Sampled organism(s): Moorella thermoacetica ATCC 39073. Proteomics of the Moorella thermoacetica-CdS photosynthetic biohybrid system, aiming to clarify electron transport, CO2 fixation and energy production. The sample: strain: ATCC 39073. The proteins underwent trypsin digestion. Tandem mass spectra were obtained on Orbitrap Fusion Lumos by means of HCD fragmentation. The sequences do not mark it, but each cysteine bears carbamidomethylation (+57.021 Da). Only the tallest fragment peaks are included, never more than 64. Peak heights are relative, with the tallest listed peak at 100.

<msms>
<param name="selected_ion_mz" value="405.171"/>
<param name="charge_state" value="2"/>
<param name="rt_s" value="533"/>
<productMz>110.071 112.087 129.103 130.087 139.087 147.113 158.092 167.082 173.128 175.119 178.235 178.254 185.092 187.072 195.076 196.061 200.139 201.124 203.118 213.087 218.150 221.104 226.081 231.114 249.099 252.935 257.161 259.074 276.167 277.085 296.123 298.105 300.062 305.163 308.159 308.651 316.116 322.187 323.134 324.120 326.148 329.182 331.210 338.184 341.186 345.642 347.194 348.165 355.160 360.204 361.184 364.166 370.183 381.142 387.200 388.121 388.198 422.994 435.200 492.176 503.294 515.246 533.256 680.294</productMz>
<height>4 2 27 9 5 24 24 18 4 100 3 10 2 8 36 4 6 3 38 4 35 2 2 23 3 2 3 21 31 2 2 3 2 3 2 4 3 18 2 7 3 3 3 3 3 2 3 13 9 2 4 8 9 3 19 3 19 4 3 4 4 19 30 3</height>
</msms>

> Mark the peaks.
y1 +K (147.113) | y2 +A (218.150) | y3 +E (347.194) | y5 +EG (533.256) | y6 +M[Oxidation] (680.294) | b2 +EM[Oxidation] (277.085) | y1-H2O (129.103) | y1-NH3 (130.087) | y2-H2O (200.139) | y2-NH3 (201.124) | y3-H2O (329.182) | y5-H2O (515.246) | b2-CH4SO (213.087) | b2-H2O (259.074) | b3-H2O (388.121) | int. EGE-H2O (298.105) | int. EGE (316.116)

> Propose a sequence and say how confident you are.
1. EM[Oxidation]EGEAK: 0.99

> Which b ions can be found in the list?
b2.

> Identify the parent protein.
Carbon monoxide dehydrogenase/acetyl-CoA synthase subunit beta (P27989), residues 297 to 303; the same sequence is also encoded elsewhere (other genes: 1).

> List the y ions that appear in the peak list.
y1, y2, y3, y5 and y6.

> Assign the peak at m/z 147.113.
m/z 147.113 is y1: the last residue (K), charge 1+.